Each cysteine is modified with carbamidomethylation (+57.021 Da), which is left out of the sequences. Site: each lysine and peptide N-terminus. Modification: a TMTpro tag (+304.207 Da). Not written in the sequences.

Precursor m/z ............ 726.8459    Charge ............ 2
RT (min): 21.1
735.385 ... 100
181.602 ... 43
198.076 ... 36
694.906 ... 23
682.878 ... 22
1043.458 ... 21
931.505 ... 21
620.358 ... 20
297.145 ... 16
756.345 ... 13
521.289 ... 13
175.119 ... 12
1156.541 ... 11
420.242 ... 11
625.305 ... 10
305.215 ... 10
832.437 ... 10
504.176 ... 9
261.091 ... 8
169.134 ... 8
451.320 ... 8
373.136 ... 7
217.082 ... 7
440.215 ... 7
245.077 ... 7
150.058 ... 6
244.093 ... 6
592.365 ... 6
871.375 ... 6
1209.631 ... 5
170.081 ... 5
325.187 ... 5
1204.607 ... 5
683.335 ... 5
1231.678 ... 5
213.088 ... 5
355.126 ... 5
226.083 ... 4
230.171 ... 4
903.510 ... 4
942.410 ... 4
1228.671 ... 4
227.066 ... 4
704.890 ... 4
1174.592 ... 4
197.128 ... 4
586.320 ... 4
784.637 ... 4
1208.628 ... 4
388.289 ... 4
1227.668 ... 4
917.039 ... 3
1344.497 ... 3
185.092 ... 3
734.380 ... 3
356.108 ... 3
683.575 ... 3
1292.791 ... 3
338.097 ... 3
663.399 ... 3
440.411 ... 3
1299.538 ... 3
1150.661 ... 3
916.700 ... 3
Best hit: DTVDPVQDEM - 99%
Modifications: only the fixed ones | Monoisotopic mass: 1451.6775 Da | Mass error: -0.2 ppm | Bonds covered: 8 of 9 | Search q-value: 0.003 | Species: Mus musculus | Precursor neutral mass: 1451.677 Da | Order taken from the database: Q7-D8
Annotated peaks:
150.058	y(1)+
420.242	b(1)+
521.289	b(2)+
620.358	b(3)+
735.385	b(4)+
832.437	b(5)+
931.505	b(6)+
1174.592	b(8)+
261.091	y(2)-H2O+
504.176	y(4)-H2O+
592.365	a(3)+
903.510	a(6)+
325.187	internal PVQ
355.126	internal QDE-H2O
373.136	internal QDE
440.215	internal DPVQ
305.215	intact tag

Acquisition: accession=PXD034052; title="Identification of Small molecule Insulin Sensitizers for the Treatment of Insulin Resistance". Organism(s): Mus musculus. The digestion used trypsin. For these measurements the instrument was Orbitrap Eclipse and fragmentation was done by HCD.